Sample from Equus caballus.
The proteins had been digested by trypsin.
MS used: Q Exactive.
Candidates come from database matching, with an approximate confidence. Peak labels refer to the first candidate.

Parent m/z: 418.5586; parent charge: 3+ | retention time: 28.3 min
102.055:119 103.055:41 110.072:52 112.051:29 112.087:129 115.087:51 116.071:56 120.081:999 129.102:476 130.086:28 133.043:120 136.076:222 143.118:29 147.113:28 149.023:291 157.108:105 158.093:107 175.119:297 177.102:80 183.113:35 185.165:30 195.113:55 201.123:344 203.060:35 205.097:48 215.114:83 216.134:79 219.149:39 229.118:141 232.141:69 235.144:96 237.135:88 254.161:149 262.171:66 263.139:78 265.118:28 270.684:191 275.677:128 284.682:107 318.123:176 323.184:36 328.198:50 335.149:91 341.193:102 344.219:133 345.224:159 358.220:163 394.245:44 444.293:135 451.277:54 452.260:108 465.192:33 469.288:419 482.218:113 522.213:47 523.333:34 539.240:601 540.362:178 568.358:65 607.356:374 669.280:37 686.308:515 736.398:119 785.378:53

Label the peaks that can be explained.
[(175.119, "y1 +R"), (335.149, "y2 +C[Carbamidomethyl]"), (482.218, "y3 +F"), (539.240, "y4 +G"), (686.308, "y5 +F"), (785.378, "y6 +V"), (254.161, "b2 +RP"), (341.193, "b3 +S"), (469.288, "b4 +K"), (568.358, "b5 +V"), (284.682, "b5^2+"), (358.220, "b6^2+ +F"), (157.108, "y1-18"), (158.093, "y1-17"), (318.123, "y2-17"), (465.192, "y3-17"), (522.213, "y4-17"), (669.280, "y5-17"), (237.135, "b2-17"), (323.184, "b3-18"), (451.277, "b4-18"), (452.260, "b4-17"), (275.677, "b5-18^2+"), (540.362, "a5"), (177.102, "FG-28 internal"), (205.097, "FG internal"), (216.134, "SK internal"), (112.087, "imm R-17"), (120.081, "imm F"), (133.043, "imm C(cam)")]

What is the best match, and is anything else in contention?
RPSKVFGFC[Carbamidomethyl]R - near certain

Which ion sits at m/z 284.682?
m/z 284.682, ion b5^2+, the first 5 residues (RPSKV), charge 2+.

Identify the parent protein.
Histidine-rich glycoprotein (hrg, A0A915VF08), residues 213 to 222.

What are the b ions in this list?
b2, b3, b4, b5 and b6.

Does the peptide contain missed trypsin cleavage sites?
The count is 1, after K4.